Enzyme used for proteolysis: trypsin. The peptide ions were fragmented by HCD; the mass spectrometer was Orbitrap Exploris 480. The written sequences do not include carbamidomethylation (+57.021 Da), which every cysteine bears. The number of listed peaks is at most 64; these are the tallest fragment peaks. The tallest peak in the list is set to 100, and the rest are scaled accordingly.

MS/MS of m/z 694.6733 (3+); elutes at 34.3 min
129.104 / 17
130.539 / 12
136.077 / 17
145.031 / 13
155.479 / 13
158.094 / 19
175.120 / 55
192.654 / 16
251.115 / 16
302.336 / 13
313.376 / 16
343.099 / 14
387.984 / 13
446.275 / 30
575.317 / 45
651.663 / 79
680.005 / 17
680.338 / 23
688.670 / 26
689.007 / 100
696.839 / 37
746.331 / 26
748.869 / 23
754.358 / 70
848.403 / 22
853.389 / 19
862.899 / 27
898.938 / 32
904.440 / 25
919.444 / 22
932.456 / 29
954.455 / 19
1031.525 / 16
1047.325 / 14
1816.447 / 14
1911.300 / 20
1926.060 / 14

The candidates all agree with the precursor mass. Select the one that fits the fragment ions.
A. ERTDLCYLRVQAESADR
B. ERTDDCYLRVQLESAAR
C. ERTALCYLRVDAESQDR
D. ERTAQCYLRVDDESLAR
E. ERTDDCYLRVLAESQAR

Choice D, ERTAQCYLRVDDESLAR. Matching b and y ions: 5 for A, 4 for B, 4 for C, 11 for D and 4 for E.

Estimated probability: 0.99
Annotation: {"136.077": "imm. Y", "158.094": "y1-NH3", "175.120": "y1", "446.275": "y4", "575.317": "y5", "651.663": "y16+++", "688.670": "p-H2O+++", "689.007": "p-NH3+++", "696.839": "b11++", "746.331": "b6", "748.869": "y12++", "754.358": "b12++", "848.403": "y14++", "853.389": "b14-H2O++", "898.938": "y15++", "904.440": "y8", "954.455": "b16++"}